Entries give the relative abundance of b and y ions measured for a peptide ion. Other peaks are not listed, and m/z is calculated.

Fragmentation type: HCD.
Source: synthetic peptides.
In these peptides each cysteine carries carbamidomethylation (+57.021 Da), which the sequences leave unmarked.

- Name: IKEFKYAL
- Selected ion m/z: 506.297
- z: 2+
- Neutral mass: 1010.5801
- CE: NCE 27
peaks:
132.102; 31.0 "y1"
203.139; 22.0 "y2"
242.186; 80.0 "b2"
366.202; 5.0 "y3"
371.229; 16.0 "b3"
440.750; 36.0 "b7^2+"
449.755; 100.0 "y7^2+"
494.297; 14.0 "y4"
518.297; 6.0 "b4"
641.366; 34.0 "y5"
646.392; 9.0 "b5"
770.408; 96.0 "y6"
809.456; 12.0 "b6"
880.493; 19.0 "b7"
898.503; 22.0 "y7"
END

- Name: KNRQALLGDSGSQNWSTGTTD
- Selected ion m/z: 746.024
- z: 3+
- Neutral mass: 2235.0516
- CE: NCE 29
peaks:
134.045; 17.0 "y1"
235.092; 100.0 "y2"
336.140; 7.0 "y3"
356.217; 16.0 "b6^2+"
393.162; 7.0 "y4"
412.759; 18.0 "b7^2+"
441.269; 3.0 "b8^2+"
494.209; 14.0 "y5"
498.783; 25.0 "b9^2+"
542.299; 6.0 "b10^2+"
570.810; 7.0 "b11^2+"
581.241; 11.0 "y6"
598.342; 7.0 "b5"
614.326; 15.0 "b12^2+"
678.355; 23.0 "b13^2+"
711.426; 14.0 "b6"
735.376; 78.0 "b14^2+"
824.510; 15.0 "b7"
828.416; 44.0 "b15^2+"
871.932; 32.0 "b16^2+"
881.532; 5.0 "b8"
922.456; 15.0 "b17^2+"
950.967; 19.0 "b18^2+"
996.559; 13.0 "b9"
1001.490; 15.0 "b19^2+"
1140.612; 5.0 "b11"
1227.644; 6.0 "b12"
END

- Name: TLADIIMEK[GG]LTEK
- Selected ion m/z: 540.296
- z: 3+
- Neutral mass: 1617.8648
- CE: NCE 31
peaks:
147.113; 11.0 "y1"
215.139; 46.0 "b2"
276.155; 9.0 "y2"
286.176; 4.0 "b3"
366.716; 2.0 "y5^2+"
377.203; 22.0 "y3"
401.203; 16.0 "b4"
431.237; 2.0 "y6^2+"
490.287; 16.0 "y4"
496.758; 15.0 "y7^2+"
514.287; 15.0 "b5"
553.300; 17.0 "y8^2+"
609.842; 10.0 "y9^2+"
627.371; 5.0 "b6"
667.355; 7.0 "y10^2+"
702.874; 38.0 "y11^2+"
732.425; 30.0 "y5"
758.412; 1.0 "b7"
759.416; 5.0 "y12^2+"
861.468; 53.0 "y6"
992.508; 100.0 "y7"
1105.592; 34.0 "y8"
1129.592; 1.0 "b9"
1218.676; 4.0 "y9"
END

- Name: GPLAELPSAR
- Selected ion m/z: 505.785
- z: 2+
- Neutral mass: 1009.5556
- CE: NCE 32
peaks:
155.081; 69.0 "b2"
175.119; 7.0 "y1"
246.156; 1.0 "y2"
268.166; 32.0 "b3"
333.188; 2.0 "y3"
339.203; 13.0 "b4"
430.241; 75.0 "y4"
468.245; 6.0 "b5"
477.274; 6.0 "y9^2+"
543.325; 55.0 "y5"
581.329; 3.0 "b6"
672.367; 76.0 "y6"
743.405; 100.0 "y7"
856.489; 38.0 "y8"
END

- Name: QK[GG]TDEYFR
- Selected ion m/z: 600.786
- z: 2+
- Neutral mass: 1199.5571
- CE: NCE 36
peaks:
175.119; 25.0 "y1"
322.187; 19.0 "y2"
485.251; 33.0 "y3"
614.293; 48.0 "y4"
729.320; 41.0 "y5"
830.368; 100.0 "y6"
1026.453; 2.0 "b7"
1072.506; 6.0 "y7"
END

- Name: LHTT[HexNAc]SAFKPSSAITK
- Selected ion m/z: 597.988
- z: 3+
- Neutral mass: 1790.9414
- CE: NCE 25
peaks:
147.113; 11.0 "y1"
248.160; 16.0 "y2"
251.150; 85.0 "b2"
352.198; 19.0 "b3"
416.250; 3.0 "y8^2+"
703.398; 54.0 "y7"
720.883; 7.0 "y12^2+"
771.406; 100.0 "y13^2+"
831.493; 12.0 "y8"
978.562; 4.0 "y9"
END

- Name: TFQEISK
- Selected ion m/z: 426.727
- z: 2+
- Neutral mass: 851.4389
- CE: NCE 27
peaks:
147.113; 10.0 "y1"
234.145; 20.0 "y2"
249.123; 32.0 "b2"
347.229; 15.0 "y3"
376.203; 14.0 "y6^2+"
377.182; 3.0 "b3"
476.271; 21.0 "y4"
506.225; 3.0 "b4"
604.330; 100.0 "y5"
751.398; 28.0 "y6"
END

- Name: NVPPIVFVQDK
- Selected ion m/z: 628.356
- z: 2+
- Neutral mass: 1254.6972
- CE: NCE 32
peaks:
147.113; 4.0 "y1"
214.119; 6.0 "b2"
262.140; 3.0 "y2"
311.171; 2.0 "b3"
390.198; 2.0 "y3"
473.274; 18.0 "y8^2+"
489.267; 3.0 "y4"
521.800; 100.0 "y9^2+"
636.335; 7.0 "y5"
735.404; 11.0 "y6"
848.488; 5.0 "y7"
945.540; 18.0 "y8"
1042.593; 26.0 "y9"
END

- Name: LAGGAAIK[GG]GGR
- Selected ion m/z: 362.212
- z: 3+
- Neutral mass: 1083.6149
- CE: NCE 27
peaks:
175.119; 36.0 "y1"
185.128; 30.0 "b2"
232.140; 10.0 "y2"
289.162; 76.0 "y3"
322.696; 19.0 "y5^2+"
358.214; 16.0 "y6^2+"
370.208; 14.0 "b5"
393.733; 19.0 "y7^2+"
422.243; 11.0 "y8^2+"
441.246; 14.0 "b6"
450.754; 13.0 "y9^2+"
531.300; 100.0 "y4"
644.384; 56.0 "y5"
715.421; 44.0 "y6"
786.458; 9.0 "y7"
END

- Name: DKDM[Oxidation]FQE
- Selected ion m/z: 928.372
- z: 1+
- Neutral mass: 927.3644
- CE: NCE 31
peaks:
244.129; 28.4 "b2"
276.119; 46.3 "y2"
359.156; 88.4 "b3"
423.187; 45.3 "y3"
506.192; 87.4 "b4"
570.223; 24.2 "y4"
653.260; 100.0 "b5"
685.250; 11.6 "y5"
781.319; 66.3 "b6"
813.345; 15.8 "y6"
END